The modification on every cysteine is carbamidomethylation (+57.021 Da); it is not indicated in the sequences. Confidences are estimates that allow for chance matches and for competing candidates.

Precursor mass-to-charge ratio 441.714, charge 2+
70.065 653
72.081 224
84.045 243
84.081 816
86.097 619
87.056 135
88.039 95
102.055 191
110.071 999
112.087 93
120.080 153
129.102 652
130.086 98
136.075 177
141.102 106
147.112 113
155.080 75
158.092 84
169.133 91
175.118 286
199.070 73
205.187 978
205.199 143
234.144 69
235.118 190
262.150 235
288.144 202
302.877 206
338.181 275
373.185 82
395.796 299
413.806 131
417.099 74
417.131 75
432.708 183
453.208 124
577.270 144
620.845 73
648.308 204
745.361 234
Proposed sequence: HPAWESR
Certainty: 95%
Not ruled out: none close
Share of listed intensity explained: 41%; From protein: Striated muscle-specific serine/threonine-protein kinase (Speg, Q62407); Protein positions: 2429-2435; Protein's organism: Mus musculus; Order not fixed by the main ion series: W4-E5
Peak labels: {"70.07": "immonium P", "84.05": "immonium E-H2O", "102.06": "immonium E", "110.07": "immonium H", "112.09": "immonium R-NH3", "158.09": "y1-NH3", "175.12": "y1", "235.12": "b2", "262.15": "y2", "288.14": "b3-H2O", "373.19": "y6++", "432.71": "precursor-H2O++", "577.27": "y4", "648.31": "y5", "745.36": "y6"}

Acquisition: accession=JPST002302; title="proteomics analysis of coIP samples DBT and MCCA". The specimen is from Mus musculus. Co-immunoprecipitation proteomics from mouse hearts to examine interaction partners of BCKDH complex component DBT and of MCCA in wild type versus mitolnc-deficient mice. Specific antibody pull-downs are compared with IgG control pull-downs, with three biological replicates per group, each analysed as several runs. Sample conditions: genotype: wild type; treatment: anti-MCCA antibody pull-down. Peptides were generated by digestion with trypsin. These are HCD spectra acquired on Q Exactive.